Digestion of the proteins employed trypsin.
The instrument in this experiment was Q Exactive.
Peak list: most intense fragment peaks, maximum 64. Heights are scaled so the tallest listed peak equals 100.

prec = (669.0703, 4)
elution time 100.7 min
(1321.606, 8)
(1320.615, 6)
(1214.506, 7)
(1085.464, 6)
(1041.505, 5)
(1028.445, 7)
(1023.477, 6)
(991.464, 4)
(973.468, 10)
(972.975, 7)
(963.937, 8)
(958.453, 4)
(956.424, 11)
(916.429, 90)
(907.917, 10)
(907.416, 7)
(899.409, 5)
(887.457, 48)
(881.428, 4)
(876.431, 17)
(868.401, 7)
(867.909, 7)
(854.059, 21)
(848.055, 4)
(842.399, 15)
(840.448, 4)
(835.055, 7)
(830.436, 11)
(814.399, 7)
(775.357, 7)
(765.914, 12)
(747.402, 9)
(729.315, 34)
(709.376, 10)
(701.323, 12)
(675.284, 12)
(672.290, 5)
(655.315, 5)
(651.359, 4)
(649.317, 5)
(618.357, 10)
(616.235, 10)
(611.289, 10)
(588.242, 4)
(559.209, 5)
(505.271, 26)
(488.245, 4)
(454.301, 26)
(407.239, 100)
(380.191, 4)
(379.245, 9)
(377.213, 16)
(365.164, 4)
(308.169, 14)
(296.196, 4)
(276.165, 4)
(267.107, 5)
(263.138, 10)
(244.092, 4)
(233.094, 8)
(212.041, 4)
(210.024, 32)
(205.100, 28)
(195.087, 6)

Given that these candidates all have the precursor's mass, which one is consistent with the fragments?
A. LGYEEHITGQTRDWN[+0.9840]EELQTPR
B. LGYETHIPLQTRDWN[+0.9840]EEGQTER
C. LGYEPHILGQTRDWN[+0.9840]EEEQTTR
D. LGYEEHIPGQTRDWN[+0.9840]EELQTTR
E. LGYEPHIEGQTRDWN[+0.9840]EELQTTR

The answer is D, LGYEEHIPGQTRDWN[+0.9840]EELQTTR. Matched fragment ions of the b and y series: 9 for A, 4 for B, 5 for C, 21 for D and 14 for E.

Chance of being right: 95%
Peak assignments: 916.429 = y15(2+), 729.315 = b6, 505.271 = y4, 854.059 = y21(3+), 876.431 = y7, 377.213 = y3, 842.399 = b7, 701.323 = a6, 618.357 = y5, 973.468 = y8-H2O, 611.289 = y15(3+), 907.917 = y15-NH3(2+), 747.402 = y6, 963.937 = b16(2+), 1028.445 = b17(2+), 907.416 = y15-H2O(2+), 835.055 = y20(3+), 867.909 = y14(2+), 972.975 = y16(2+), 775.357 = y12(2+), 899.409 = b15(2+), 655.315 = internal PGQTRD, 559.209 = internal YEEH, 1041.505 = y17(2+), 267.107 = internal EH, 365.164 = b6(2+), 276.165 = y2, 488.245 = y4-NH3, 991.464 = y8, 380.191 = internal EHI